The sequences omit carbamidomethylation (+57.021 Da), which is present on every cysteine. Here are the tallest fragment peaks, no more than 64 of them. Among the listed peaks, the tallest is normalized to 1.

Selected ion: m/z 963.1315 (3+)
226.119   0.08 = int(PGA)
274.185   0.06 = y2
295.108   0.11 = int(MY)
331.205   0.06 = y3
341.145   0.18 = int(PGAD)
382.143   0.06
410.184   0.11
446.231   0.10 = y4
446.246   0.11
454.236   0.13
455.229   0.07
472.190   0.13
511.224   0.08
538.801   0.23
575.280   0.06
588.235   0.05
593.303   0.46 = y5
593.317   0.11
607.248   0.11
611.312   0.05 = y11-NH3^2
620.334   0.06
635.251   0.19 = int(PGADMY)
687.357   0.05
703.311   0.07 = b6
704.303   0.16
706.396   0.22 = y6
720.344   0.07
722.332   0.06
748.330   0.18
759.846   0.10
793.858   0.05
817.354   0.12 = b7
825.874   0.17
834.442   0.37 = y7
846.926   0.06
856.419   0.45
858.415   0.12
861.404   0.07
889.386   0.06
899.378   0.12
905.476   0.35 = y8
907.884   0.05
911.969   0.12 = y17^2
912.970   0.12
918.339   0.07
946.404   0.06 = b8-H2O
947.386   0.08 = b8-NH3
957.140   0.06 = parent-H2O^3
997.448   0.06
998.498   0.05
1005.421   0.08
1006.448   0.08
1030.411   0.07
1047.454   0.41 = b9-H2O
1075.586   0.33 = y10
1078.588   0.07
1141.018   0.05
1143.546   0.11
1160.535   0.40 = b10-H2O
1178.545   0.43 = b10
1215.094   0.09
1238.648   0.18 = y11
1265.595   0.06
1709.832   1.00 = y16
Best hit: LMNTENNFTLPGADMYLGAQLFDGVR, very high, 99%
Modifications: none
Molecular formula: C127H195N33O40S2
Theoretical neutral mass: 2886.3681 Da
Matched intensity: 58%
Protein's organism: Flavobacterium johnsoniae
Precursor neutral mass: 2886.373 Da
Order not fixed by the main ion series: L1-N6, F8-T9, P11-M15, L17-G18, V25-R26

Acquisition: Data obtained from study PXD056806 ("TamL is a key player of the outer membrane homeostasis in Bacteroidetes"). The biological source of the sample is Flavobacterium johnsoniae. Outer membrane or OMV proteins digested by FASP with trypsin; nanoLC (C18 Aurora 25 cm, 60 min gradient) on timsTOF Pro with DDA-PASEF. Sample details: medium: CYE medium. Protease for the digest: trypsin. Instrument used: timsTOF Pro.